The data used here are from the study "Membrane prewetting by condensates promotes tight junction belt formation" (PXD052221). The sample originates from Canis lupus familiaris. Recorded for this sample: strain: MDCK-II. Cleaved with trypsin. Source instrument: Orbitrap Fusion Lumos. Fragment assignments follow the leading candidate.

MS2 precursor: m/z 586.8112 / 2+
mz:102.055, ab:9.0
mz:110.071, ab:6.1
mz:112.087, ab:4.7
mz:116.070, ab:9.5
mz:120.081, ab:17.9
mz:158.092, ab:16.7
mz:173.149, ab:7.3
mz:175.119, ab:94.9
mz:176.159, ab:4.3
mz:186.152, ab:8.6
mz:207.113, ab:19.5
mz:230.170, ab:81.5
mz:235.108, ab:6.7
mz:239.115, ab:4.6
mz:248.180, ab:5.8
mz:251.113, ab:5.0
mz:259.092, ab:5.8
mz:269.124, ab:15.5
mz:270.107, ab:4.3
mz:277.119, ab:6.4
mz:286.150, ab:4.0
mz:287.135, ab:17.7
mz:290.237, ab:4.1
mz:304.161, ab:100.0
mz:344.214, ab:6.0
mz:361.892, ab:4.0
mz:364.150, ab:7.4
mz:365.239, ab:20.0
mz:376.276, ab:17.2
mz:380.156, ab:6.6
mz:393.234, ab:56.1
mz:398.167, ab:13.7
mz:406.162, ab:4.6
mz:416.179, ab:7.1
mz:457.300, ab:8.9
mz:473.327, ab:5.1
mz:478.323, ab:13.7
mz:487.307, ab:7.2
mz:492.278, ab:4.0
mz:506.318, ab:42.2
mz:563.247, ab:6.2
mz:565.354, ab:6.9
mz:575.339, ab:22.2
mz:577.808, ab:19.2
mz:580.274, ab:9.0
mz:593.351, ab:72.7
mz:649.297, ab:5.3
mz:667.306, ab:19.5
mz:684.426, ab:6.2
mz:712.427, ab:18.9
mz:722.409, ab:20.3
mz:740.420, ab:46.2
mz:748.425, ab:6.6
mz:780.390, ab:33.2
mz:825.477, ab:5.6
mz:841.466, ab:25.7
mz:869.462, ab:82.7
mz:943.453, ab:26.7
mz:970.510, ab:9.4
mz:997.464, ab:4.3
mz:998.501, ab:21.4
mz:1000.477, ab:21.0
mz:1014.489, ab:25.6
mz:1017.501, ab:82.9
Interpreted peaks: {"175.12": "y1", "304.16": "y2", "580.27": "y4", "667.31": "y5", "780.39": "y6", "393.23": "b1", "506.32": "b2", "593.35": "b3", "740.42": "b4", "869.46": "b5", "998.50": "b6", "158.09": "y1-NH3", "286.15": "y2-H2O", "287.14": "y2-NH3", "416.18": "y3-NH3", "563.25": "y4-NH3", "649.30": "y5-H2O", "575.34": "b3-H2O", "722.41": "b4-H2O", "365.24": "a1", "478.32": "a2", "565.35": "a3", "712.43": "a4", "841.47": "a5", "970.51": "a6", "577.81": "prec-H2O++", "207.11": "internal SF-CO", "235.11": "internal SF", "259.09": "internal EE", "277.12": "internal FE", "364.15": "internal SFE", "406.16": "internal FEE", "102.06": "immonium E", "112.09": "immonium R-NH3", "120.08": "immonium F", "230.17": "whole tag"}
Candidate sequences:
1. (tmt)-YISFEER (99%)
Modifications: a TMT 6/10/11-plex tag on the N-terminus | Monoisotopic mass: 1171.6076 Da | Precursor error: +0.2 ppm | Source protein: Four and a half LIM domains 2 (FHL2, A0A8C0PHY3)